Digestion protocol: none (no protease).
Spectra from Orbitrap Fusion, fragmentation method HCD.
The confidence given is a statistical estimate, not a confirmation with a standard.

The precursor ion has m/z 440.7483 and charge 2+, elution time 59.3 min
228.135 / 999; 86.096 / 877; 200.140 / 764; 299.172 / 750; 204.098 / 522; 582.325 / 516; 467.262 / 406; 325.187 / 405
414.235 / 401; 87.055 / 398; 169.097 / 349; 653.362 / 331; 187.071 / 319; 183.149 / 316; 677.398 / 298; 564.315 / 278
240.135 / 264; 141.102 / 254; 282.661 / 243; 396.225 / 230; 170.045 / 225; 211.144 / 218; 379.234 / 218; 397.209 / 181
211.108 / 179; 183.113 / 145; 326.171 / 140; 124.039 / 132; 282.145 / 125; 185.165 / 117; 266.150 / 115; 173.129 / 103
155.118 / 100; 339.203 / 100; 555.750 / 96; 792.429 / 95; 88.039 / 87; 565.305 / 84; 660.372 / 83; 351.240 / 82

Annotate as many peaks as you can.
y2 +NA = 204.098, y4 +PL = 414.235, y6 +PA = 582.325, y7 +A = 653.362, b2 +NL = 228.135, b3 +A = 299.172, b4 +P = 396.225, b5 +A = 467.262, b6 +P = 564.315, b7 +L = 677.398, y2-NH3 = 187.071, y4-NH3 = 397.209, b2-NH3 = 211.108, b3-NH3 = 282.145, b7-NH3 = 660.372, a1 = 87.055, a2 = 200.140, internal-AP-CO = 141.102, internal-AP = 169.097, internal-PL-CO = 183.149, internal-PL = 211.144, internal-APA = 240.135, internal-PAP = 266.150, internal-PLN = 325.187, internal-PAPL = 379.234, imm. L/I = 86.096

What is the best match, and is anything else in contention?
NLAPAPLNA (very high)

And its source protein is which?
Tissue factor pathway inhibitor (TFPI, P10646), residues 20 to 28.

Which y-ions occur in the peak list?
y2, y4, y6 and y7.